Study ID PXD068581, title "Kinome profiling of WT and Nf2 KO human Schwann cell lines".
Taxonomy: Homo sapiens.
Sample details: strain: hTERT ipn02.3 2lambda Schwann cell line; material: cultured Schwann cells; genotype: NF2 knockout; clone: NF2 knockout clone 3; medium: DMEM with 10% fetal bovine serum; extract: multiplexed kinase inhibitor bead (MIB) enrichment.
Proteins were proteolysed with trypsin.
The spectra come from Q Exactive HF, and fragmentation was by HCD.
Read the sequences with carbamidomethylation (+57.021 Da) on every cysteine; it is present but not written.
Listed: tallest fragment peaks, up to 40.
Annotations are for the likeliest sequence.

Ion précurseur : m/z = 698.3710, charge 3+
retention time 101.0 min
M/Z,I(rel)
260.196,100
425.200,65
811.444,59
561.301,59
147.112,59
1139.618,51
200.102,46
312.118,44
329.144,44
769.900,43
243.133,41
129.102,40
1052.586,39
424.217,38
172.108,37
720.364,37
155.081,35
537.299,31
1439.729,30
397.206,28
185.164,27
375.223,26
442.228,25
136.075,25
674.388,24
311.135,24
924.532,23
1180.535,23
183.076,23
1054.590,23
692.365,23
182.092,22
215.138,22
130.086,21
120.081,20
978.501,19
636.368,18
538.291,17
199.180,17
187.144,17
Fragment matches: [(147.11, "y1 +K"), (260.20, "y2 +L"), (375.22, "y3 +D"), (561.30, "y4 +W"), (674.39, "y5 +I"), (811.44, "y6 +H"), (924.53, "y7 +I"), (1052.59, "y9 +GA"), (1139.62, "y10 +S"), (1439.73, "y13 +GDQ"), (720.36, "y13++"), (769.90, "y14++ +V"), (200.10, "b2 +QA"), (329.14, "b3 +E"), (442.23, "b4 +L"), (129.10, "y1-H2O"), (130.09, "y1-NH3"), (182.09, "b2-H2O"), (183.08, "b2-NH3"), (311.14, "b3-H2O"), (312.12, "b3-NH3"), (424.22, "b4-H2O"), (425.20, "b4-NH3"), (537.30, "b5-H2O"), (538.29, "b5-NH3"), (636.37, "b6-H2O"), (172.11, "a2"), (692.37, "parent-H2O+++"), (215.14, "int EL-CO"), (243.13, "int EL")]
First choice: QAELIVGDQSGAIHIWDLK [high]
Error: -2.0 ppm
Matched intensity: 83%
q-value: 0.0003
Cleavage: one end was not made by the enzyme
Order not shown by the fragments: Q1-A2, G7-Q9, G11-A12